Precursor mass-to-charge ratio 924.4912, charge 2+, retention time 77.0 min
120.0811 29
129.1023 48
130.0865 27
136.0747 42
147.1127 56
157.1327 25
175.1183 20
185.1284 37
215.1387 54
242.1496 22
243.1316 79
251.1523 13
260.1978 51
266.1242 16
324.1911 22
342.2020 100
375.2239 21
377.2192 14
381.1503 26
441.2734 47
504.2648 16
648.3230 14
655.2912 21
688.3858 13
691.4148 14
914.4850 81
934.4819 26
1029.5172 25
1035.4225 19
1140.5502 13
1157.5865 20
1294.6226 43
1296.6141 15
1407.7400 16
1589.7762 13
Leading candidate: EIVVIHQDPEALEDIK (confidence 99%)
Molecular formula: C82H134N20O28
Precursor error: +0.1 ppm
Bonds covered: 12 of 15
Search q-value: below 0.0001
Source protein: Isoleucine--tRNA ligase, cytoplasmic (Iars1, F1LS86)
Protein positions: 849-864
Taxon: Rattus norvegicus
Stretches of unproven order: E1-I2, P9-E10, A11-L12
Fragment assignments: 147.1127: y1; 260.1978: y2; 375.2239: y3; 504.2648: y4; 688.3858: y6; 914.4850: y8; 1029.5172: y9; 1157.5865: y10; 1294.6226: y11; 243.1316: b2; 342.2020: b3; 441.2734: b4; 691.4148: b6; 934.4819: b8; 129.1023: y1-H2O; 130.0865: y1-NH3; 1140.5502: y10-NH3; 324.1911: b3-H2O; 215.1387: a2; 157.1327: int. AL-CO; 185.1284: int. AL; 251.1523: int. IH; 266.1242: int. HQ; 381.1503: int. HQD; 655.2912: int. PEALED

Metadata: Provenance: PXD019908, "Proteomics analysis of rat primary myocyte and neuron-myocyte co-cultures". Sample from Rattus norvegicus. The digestion used trypsin. The measurements were made on Q Exactive.